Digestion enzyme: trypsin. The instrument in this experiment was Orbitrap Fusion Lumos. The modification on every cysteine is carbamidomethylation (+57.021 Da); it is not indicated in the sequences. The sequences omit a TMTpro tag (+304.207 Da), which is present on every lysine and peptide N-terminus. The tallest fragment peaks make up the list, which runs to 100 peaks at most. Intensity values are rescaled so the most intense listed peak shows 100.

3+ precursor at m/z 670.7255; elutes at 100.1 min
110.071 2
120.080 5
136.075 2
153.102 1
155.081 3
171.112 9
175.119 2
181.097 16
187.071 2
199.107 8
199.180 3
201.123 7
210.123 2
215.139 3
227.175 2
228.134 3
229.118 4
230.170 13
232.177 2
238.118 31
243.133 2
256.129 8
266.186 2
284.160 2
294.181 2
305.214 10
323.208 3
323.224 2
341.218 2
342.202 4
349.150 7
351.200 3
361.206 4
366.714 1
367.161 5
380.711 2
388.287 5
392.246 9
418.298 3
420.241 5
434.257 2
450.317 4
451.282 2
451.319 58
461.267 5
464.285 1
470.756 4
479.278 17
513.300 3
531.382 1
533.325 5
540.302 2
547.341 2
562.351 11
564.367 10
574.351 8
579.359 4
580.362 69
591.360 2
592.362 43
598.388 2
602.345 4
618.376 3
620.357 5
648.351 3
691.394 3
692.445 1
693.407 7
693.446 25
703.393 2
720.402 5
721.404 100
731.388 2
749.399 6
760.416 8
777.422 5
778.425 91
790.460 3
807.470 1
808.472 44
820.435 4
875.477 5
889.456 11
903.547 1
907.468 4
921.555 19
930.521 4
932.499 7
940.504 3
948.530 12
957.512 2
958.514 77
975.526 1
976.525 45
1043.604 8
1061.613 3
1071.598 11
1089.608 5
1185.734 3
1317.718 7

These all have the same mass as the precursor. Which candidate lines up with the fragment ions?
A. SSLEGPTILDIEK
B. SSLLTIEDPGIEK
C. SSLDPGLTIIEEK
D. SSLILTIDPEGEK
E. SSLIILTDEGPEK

Answer: A (SSLEGPTILDIEK).

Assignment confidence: secure
Peak assignments:
  155.08 int GP
  171.11 int PT-CO
  181.10 int PT-H2O
  187.07 int EG
  199.11 int PT
  199.18 int IL-CO
  201.12 int SL
  215.14 int TI
  227.18 int IL
  229.12 int LD
  238.12 int GPT-H2O
  243.13 int LE
  256.13 int GPT
  305.21 tag ion
  342.20 int ILD
  392.25 b1
  451.28 a2
  451.32 y1
  461.27 b2-H2O
  479.28 b2
  540.30 int PTILD
  562.35 y2-H2O
  564.37 a3
  574.35 b3-H2O
  580.36 y2
  592.36 b3
  693.41 a4
  693.45 y3
  703.39 b4-H2O
  721.40 b4
  760.42 b5-H2O
  778.43 b5
  790.46 y4-H2O
  808.47 y4
  875.48 b6
  903.55 y5-H2O
  921.56 y5
  948.53 a7
  958.51 b7-H2O
  976.53 b7
  1061.61 a8
  1071.60 b8-H2O
  1089.61 b8
  1317.72 b10